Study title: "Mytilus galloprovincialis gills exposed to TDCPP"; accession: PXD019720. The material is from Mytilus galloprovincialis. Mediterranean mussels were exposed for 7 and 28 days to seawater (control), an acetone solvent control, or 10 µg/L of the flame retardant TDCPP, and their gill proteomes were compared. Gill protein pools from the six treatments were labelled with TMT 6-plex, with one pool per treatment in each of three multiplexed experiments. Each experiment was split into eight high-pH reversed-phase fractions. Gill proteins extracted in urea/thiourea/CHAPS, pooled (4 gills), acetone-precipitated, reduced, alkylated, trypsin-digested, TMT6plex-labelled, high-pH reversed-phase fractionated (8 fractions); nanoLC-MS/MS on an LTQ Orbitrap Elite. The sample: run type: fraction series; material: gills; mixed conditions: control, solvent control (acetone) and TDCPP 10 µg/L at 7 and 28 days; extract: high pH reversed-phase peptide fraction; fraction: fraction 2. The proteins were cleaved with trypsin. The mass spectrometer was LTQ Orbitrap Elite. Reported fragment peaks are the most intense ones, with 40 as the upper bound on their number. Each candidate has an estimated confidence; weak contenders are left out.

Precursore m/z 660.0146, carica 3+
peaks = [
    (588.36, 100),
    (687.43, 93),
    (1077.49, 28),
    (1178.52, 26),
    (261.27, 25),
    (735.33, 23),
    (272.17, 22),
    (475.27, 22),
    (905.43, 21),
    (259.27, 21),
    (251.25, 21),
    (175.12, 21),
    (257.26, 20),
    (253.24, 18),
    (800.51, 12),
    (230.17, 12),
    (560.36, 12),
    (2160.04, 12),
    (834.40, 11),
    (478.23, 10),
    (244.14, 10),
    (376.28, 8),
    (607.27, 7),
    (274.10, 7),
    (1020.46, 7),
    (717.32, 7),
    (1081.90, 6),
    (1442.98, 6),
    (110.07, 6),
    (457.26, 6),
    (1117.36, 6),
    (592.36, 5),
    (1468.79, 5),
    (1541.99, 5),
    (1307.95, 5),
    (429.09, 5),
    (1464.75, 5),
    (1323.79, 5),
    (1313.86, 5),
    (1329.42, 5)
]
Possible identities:
  (tmt)-ASSLVITGDAVQEESSR [very strong]
Mass error: +0.1 ppm | Matched intensity: 67% | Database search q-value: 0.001 | Organism: Mytilus galloprovincialis | Neutral mass: 1977.022 Da | Order not shown by the fragments: A1-S3, E14-S16
Marked peaks:
* 588.36 = b4
* 687.43 = b5
* 1077.49 = y10
* 1178.52 = y11
* 735.33 = y6
* 475.27 = b3
* 905.43 = y8
* 175.12 = y1
* 800.51 = b6
* 230.17 = tag ion
* 560.36 = a4
* 834.40 = y7
* 478.23 = y4
* 244.14 = y2-18
* 607.27 = y5
* 274.10 = int(TGD)
* 1020.46 = y9
* 717.32 = y6-18
* 457.26 = b3-18